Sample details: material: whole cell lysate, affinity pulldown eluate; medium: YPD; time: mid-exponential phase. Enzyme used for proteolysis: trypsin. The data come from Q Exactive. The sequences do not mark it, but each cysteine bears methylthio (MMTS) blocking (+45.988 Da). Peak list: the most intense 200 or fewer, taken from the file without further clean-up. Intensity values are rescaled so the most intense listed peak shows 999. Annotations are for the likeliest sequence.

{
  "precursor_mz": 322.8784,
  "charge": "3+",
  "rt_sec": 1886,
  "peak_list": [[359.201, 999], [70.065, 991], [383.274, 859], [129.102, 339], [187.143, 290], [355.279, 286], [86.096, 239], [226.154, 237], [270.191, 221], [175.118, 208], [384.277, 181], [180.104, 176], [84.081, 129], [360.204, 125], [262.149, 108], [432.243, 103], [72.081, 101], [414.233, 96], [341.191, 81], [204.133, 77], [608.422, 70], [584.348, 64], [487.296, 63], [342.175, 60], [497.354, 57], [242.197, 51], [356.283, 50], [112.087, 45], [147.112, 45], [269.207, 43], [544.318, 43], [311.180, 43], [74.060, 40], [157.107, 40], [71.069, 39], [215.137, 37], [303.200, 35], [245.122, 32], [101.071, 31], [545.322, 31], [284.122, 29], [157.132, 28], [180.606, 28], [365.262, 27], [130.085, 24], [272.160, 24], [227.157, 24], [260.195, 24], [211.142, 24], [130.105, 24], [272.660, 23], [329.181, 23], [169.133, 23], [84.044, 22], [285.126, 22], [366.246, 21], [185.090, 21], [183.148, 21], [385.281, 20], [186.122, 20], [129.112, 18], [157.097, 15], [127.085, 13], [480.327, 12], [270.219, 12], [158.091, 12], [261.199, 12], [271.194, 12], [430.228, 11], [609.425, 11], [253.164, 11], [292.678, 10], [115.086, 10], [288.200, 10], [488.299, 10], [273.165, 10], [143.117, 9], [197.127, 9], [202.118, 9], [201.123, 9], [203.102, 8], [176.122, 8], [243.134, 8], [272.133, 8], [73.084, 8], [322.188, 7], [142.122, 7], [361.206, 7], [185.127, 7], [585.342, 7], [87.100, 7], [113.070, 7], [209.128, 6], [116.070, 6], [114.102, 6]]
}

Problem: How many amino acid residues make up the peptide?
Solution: Length: 8 residues.

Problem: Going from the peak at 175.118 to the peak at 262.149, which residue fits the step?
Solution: The difference is 87.031, which corresponds to serine (S), residue mass 87.032.

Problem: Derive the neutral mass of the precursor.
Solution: It is 965.613 Da, since (m/z − 1.00728) × 3 gives that value.

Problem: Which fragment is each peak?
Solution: imm. P 70.065; imm. P isotope 71.069; imm. K-NH3 84.081; imm. L/I 86.096; imm. L/I isotope 87.100; imm. R-NH3 112.087; b_2-NH3++ 127.085; a_1 129.112; int PS-CO 157.097; y_1-H2O 157.107; y_1-NH3 158.091; y_1 175.118; y_1 isotope 176.122; y_3++ 180.104; y_3++ isotope 180.606; int LP-CO 183.148; int PS 185.090; int LP 211.142; int PK 226.154; int PK isotope 227.157; a_2 242.197; y_2-NH3 245.122; b_2-NH3 253.164; y_2 262.149; b_2 270.191; b_2 isotope 271.194; y_5++ 292.678; y_3-H2O 341.191; y_3-NH3 342.175; a_3 355.279; a_3 isotope 356.283; y_3 359.201; y_3 isotope 360.204; y_3 2nd isotope 361.206; b_3-H2O 365.262; b_3-NH3 366.246; b_3 383.274; b_3 isotope 384.277; b_3 2nd isotope 385.281; b_4 480.327; y_4 487.296; y_4 isotope 488.299; y_5 584.348; b_5 608.422; b_5 isotope 609.425

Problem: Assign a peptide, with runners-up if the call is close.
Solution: {"RILPKPSR": "99%"}

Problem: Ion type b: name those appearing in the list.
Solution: b2, b3, b4 and b5.

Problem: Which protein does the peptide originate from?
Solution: Small ribosomal subunit protein eS7A (RPS7A, P26786), residues 97 to 104 (not unique: other genes encoding it, 1).

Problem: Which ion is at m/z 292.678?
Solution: m/z: 292.678 | Ion: y_5++ | Description: the last 5 residues (PKPSR), charge 2+

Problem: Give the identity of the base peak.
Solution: The peak at m/z 359.201 is the ion y_3, which here means the last 3 residues (PSR), charge 1+.